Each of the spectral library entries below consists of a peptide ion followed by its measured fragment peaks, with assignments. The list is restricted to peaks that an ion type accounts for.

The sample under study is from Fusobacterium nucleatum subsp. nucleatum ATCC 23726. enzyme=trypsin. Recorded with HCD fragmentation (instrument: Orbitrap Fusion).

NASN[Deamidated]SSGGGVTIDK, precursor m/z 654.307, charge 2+
```
158.093 (1.00) (a2)
186.088 (0.72) (b2)
129.102 (0.53) (y1-18)
262.140 (0.52) (y2)
476.272 (0.48) (y4)
833.436 (0.44) (y9)
746.405 (0.36) (y8)
920.469 (0.34) (y10)
1122.526 (0.33) (y12)
147.113 (0.30) (y1)
1035.495 (0.29) (y11)
375.225 (0.20) (y3)
169.061 (0.18) (b2-17)
689.385 (0.15) (y7)
201.124 (0.13) (int VT)
203.067 (0.12) (int SN[Deamidated])
273.120 (0.11) (b3)
130.086 (0.10) (y1-17)
256.093 (0.10) (b3-17)
632.360 (0.10) (y6)
229.119 (0.09) (int ID)
183.113 (0.09) (int VT-18)
255.109 (0.08) (b3-18)
244.130 (0.08) (y2-18)
```
Confidence in the match: high